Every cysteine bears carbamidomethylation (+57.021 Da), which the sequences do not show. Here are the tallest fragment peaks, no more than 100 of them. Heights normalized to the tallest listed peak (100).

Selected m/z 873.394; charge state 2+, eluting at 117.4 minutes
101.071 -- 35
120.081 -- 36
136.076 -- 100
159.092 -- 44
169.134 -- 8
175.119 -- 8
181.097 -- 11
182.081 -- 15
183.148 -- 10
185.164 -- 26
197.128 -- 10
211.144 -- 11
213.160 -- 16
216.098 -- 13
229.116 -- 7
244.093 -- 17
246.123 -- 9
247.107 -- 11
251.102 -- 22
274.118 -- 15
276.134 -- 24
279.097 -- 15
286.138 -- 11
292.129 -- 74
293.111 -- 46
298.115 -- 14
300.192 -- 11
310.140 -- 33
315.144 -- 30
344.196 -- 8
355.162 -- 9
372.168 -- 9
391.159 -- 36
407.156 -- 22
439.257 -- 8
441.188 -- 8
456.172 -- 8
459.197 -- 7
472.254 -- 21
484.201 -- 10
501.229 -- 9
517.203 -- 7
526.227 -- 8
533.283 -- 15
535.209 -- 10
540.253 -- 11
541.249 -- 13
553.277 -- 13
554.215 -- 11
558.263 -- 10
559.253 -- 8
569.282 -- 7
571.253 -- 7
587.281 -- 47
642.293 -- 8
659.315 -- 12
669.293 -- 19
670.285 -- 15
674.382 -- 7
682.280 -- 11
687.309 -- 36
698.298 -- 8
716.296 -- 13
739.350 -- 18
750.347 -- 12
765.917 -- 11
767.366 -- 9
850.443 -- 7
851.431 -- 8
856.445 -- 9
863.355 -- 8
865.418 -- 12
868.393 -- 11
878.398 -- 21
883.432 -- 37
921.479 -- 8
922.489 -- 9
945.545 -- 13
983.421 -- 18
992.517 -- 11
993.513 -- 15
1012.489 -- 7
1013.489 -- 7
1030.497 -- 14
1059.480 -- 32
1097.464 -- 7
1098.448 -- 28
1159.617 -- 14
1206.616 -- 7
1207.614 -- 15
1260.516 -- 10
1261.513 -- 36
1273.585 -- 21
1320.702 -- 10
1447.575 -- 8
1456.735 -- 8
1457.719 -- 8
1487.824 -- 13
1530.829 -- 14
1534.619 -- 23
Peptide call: WQGSVEPVFQDYQY
Match probability: 99%
Mods: none
Formula: C82H108N18O25
Monoisotopic mass: 1744.7733 Da
Share of listed intensity explained: 53%
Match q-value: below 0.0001
Taxon: Rhizobium johnstonii
Observed mass: 1744.773 Da
Fragment ions: 136.076 is Y immonium; 292.129 is y2-18; 587.281 is int PVFQD; 293.111 is y2-17; 159.092 is W immonium; 883.432 is b8; 687.309 is b6; 120.081 is F immonium; 391.159 is int FQD; 101.071 is Q immonium; 310.140 is y2; 1059.480 is y8; 315.144 is b2; 407.156 is int QDY; 472.254 is int PVFQ; 1273.585 is b11; 669.293 is b6-18; 182.081 is y1; 670.285 is b6-17; 298.115 is b2-17; 1030.497 is b9; 716.296 is y5; 541.249 is b5-17; 750.347 is int PVFQDY; 659.315 is a6; 865.418 is b8-18; 540.253 is b5-18; 558.263 is b5; 372.168 is b3; 344.196 is int PVF; 456.172 is y3-17; 863.355 is y6; 441.188 is b4-18; 459.197 is b4; 1013.489 is b9-18+i; 1012.489 is b9-18

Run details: Protease for the digest: trypsin. Run on Orbitrap Exploris 480, fragmented with HCD.